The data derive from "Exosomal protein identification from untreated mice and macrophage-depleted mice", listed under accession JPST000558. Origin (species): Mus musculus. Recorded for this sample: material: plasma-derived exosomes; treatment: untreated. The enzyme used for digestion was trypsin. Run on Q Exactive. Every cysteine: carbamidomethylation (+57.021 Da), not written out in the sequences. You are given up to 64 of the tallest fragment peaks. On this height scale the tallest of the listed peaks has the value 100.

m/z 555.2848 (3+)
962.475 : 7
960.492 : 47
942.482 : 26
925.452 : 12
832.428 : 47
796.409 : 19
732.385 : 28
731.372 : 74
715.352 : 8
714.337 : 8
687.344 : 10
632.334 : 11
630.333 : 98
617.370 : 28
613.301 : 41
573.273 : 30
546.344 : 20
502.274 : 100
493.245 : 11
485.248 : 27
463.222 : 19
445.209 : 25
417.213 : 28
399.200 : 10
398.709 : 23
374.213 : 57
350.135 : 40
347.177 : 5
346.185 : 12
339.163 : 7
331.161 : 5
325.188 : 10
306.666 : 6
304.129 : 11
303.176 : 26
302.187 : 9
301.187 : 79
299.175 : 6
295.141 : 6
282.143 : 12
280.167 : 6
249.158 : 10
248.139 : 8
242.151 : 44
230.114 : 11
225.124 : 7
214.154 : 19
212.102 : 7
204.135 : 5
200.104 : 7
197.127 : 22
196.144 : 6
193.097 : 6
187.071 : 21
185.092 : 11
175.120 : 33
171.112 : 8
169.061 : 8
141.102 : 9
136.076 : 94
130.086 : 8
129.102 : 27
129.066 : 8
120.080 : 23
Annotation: {"internal GA": 129.066, "immonium Y": 136.076, "b_2-H2O": 169.061, "internal IG": 171.112, "y_1": 175.120, "b_2": 187.071, "internal QA": 200.104, "internal TQ-H2O": 212.102, "internal LQ-CO": 214.154, "internal TQ": 230.114, "internal LQ": 242.151, "internal QIG": 299.175, "y_2": 303.176, "internal TTQ": 331.161, "b_3": 350.135, "y_3": 374.213, "b_4-H2O": 445.209, "b_4": 463.222, "y_4-NH3": 485.248, "y_4": 502.274, "b_5-H2O": 573.273, "y_5-NH3": 613.301, "y_5": 630.333, "b_6-NH3": 687.344, "y_6": 731.372, "b_8": 832.428, "y_9-H2O": 942.482, "y_9": 960.492}
Rank 1: EGYLQIGATTQQAQR
How sure: 0.99
Formula: C70H114N22O25; Calculated mass: 1662.8325 Da; Cleavages seen: 11 of 14; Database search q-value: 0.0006